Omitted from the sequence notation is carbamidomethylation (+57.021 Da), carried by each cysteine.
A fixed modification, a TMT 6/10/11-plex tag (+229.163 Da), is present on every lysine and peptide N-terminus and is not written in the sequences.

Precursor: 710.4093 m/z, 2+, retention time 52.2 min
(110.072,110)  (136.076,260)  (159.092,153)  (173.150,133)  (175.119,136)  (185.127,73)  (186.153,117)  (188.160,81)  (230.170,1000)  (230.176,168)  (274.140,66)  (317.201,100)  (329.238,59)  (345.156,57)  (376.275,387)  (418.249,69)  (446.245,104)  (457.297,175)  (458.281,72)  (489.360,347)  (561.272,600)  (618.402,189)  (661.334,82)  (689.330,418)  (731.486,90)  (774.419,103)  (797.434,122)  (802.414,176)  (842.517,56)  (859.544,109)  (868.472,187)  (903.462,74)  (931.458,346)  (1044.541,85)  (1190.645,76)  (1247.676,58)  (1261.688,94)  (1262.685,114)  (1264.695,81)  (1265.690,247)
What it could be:
1. SEDQIELK, high, 99%
Modifications: only the fixed ones
Error: +1.3 ppm
Bonds covered: 7 of 7
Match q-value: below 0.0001
Protein match: Regulation of nuclear pre-mRNA domain-containing protein 2 (RPRD2, Q5VT52)
Location: 203-210
Neutral mass: 1418.804 Da
Order not shown by the fragments: none
Fragment matches: [(376.275, "y(1)"), (489.360, "y(2)"), (618.402, "y(3)"), (731.486, "y(4)"), (859.544, "y(5)"), (317.201, "b(1)"), (446.245, "b(2)"), (561.272, "b(3)"), (689.330, "b(4)"), (802.414, "b(5)"), (931.458, "b(6)"), (1044.541, "b(7)"), (842.517, "y(5)-17"), (418.249, "a(2)"), (661.334, "a(4)"), (774.419, "a(5)"), (903.462, "a(6)"), (230.170, "whole tag")]

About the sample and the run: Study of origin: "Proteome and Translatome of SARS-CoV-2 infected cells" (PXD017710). Species sampled: Homo sapiens. The peptides come from proteins digested with trypsin. Instrument used: Q Exactive HF. Fragmentation used: HCD.